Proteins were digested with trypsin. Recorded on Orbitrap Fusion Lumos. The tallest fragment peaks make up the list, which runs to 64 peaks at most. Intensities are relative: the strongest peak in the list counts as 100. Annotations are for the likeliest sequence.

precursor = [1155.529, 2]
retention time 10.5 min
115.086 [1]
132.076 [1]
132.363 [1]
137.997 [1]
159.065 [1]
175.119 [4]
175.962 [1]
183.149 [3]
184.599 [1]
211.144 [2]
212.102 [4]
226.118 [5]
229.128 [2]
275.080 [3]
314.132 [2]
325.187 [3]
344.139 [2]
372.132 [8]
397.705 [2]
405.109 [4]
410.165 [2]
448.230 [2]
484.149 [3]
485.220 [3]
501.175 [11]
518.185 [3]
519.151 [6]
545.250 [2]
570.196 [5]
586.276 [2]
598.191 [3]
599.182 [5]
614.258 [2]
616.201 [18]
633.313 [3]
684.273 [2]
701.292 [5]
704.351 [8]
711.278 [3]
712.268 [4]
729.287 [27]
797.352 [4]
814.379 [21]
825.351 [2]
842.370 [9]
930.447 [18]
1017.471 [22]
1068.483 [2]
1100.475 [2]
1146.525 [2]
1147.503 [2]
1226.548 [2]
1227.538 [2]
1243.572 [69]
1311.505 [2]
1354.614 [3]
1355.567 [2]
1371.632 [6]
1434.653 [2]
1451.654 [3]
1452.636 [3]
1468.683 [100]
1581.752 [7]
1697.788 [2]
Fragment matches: 175.119 -> y1+, 448.230 -> y3+, 633.313 -> y5+, 704.351 -> y6+, 930.447 -> y8+, 1017.471 -> y9+, 1146.525 -> y10+, 1243.572 -> y11+, 1371.632 -> y12+, 1468.683 -> y13+, 211.144 -> b2+, 325.187 -> b3+, 485.220 -> b4+, 614.258 -> b5+, 729.287 -> b6+, 842.370 -> b7+, 545.250 -> y4-NH3+, 1226.548 -> y11-NH3+, 1354.614 -> y12-NH3+, 1451.654 -> y13-NH3+, 711.278 -> b6-H2O+, 825.351 -> b7-NH3+, 1147.503 -> b10-NH3+, 183.149 -> a2+, 701.292 -> a6+, 814.379 -> a7+, 212.102 -> internal PN, 226.118 -> internal PQ, 275.080 -> internal NC[Carbamidomethyl], 314.132 -> internal PES, 372.132 -> internal PNC[Carbamidomethyl], 405.109 -> internal C[Carbamidomethyl]ED, 501.175 -> internal PNC[Carbamidomethyl]E, 519.151 -> internal NC[Carbamidomethyl]ED, 616.201 -> internal PNC[Carbamidomethyl]ED
Putative peptide: LPNC[Carbamidomethyl]EDLPQPESPEAANC[Carbamidomethyl]IR
Reliability: firm
Modifications: carbamidomethylation on C4 and carbamidomethylation on C18
Molecular formula: C95H152N28O35S2
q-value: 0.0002
Residues the ladder does not order: L1-P2, P13-E14, A16-N17, C18-I19